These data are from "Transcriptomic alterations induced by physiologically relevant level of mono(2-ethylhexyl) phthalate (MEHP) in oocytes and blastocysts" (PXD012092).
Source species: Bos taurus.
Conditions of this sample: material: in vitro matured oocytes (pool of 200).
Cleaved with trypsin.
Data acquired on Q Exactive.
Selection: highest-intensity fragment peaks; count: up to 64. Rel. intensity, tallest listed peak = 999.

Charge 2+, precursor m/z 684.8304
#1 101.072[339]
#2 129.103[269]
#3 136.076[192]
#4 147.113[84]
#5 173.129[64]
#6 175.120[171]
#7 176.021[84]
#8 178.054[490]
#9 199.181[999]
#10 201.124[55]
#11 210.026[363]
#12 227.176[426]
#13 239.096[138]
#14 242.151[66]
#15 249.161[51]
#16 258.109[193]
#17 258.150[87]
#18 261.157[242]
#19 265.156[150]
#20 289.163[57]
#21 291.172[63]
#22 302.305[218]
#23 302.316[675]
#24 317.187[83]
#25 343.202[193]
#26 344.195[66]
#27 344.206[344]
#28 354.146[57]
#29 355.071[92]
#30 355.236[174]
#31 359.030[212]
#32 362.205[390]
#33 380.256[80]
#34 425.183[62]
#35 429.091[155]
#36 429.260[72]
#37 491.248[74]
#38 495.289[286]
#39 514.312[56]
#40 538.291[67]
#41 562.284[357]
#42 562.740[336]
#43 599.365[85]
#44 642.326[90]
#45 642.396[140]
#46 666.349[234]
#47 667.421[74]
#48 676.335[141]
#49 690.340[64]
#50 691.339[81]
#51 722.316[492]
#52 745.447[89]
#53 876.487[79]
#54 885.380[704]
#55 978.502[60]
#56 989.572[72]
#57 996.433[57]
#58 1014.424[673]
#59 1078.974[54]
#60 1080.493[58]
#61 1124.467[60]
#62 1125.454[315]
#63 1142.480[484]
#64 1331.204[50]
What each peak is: {"y1 +K": 147.11, "y3 +GG": 261.16, "y4 +T": 362.21, "y5 +E": 491.25, "y6 +A": 562.28, "y7 +C(cam)": 722.32, "y8 +Y": 885.38, "y9 +E": 1014.42, "y10 +Q": 1142.48, "b2 +LL": 227.18, "b3 +Q": 355.24, "y1-H2O": 129.10, "y4-H2O": 344.20, "y10-H2O": 1124.47, "y10-NH3": 1125.45, "y10-H2O^2+": 562.74, "a2": 199.18, "internal LQ": 242.15, "internal QE": 258.11, "Imm-Q": 101.07, "Imm-Y": 136.08}
Ranked matches:
1. LLQEYC(cam)AETGGK, almost certain, 99%
Formula: C58H93N15O21S | Theoretical neutral mass: 1367.6391 Da | Matched intensity: 54% | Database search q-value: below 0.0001 | Species: Bos taurus | Precursor neutral mass: 1367.646 Da